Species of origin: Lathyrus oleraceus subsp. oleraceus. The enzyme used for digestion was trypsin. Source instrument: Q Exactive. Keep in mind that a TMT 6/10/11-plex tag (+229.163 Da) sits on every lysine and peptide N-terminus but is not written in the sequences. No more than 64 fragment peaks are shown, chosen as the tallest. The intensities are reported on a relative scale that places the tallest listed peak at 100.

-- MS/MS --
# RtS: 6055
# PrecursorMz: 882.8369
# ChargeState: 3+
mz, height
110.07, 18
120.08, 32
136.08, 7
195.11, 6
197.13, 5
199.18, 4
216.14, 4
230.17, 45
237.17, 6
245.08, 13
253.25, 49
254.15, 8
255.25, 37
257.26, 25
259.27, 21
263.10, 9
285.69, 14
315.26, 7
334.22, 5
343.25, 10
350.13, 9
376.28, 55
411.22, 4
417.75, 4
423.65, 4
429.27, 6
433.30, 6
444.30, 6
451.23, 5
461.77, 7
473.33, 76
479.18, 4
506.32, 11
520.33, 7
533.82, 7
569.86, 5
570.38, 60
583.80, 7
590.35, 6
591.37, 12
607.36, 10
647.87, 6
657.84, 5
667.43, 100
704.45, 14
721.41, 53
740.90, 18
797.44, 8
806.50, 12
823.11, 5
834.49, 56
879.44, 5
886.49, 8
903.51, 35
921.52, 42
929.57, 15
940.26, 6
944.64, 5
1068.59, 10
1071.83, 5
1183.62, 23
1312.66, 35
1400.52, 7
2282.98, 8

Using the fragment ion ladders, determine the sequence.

The precursor appears at m/z 882.8369 with charge 3+; its neutral mass is 2645.489 Da.

Series: y; read from: C-terminus; start: water plus a proton (19.018):
y1 376.28: +357.26 = K(+229.16)
y2 473.33: +97.05 = P
y3 570.38: +97.05 = P
y4 667.43: +97.05 = P
From the end of the y ladder to the whole peptide (MH+): 1979.07 = a gap, not read here

Beginning at a proton (1.007), read the b ions from the N-terminus:
b1 343.25: +342.24 = L/I with the terminal +229.16
b2 506.32: +163.07 = Y
b3 607.36: +101.04 = T
b4 721.41: +114.05 = N
b5 834.49: +113.08 = L/I
b6 921.52: +87.03 = S
b7 1068.59: +147.07 = F
b8 1183.62: +115.03 = D
b9 1312.66: +129.04 = E

Given the precursor mass, the b ion at 1312.66 and the y ion at 667.43 break bonds that are 667.41 apart: a gap, not read here

That gives LYTNLSFDE<667.41>PPPK; these steps do not settle the rest. Each L may be isoleucine.

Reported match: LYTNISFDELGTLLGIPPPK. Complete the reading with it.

LGTLLGI accounts for the 667.41 gap (calc. 667.427).
Its calculated mass is 2645.509 Da, and the precursor gives 2645.489.

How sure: 90%
Assignments: {"120.08": "Imm-F", "136.08": "Imm-Y", "195.11": "internal-PP", "230.17": "intact tag", "237.17": "y2^2", "245.08": "internal-DE", "263.10": "internal-FD", "285.69": "y3^2", "315.26": "a1", "334.22": "y4^2", "343.25": "b1", "350.13": "internal-SFD", "376.28": "y1", "473.33": "y2", "479.18": "internal-SFDE", "506.32": "b2", "570.38": "y3", "607.36": "b3", "667.43": "y4", "721.41": "b4", "806.50": "a5", "834.49": "b5", "903.51": "b6-18", "921.52": "b6", "1068.59": "b7", "1183.62": "b8", "1312.66": "b9"}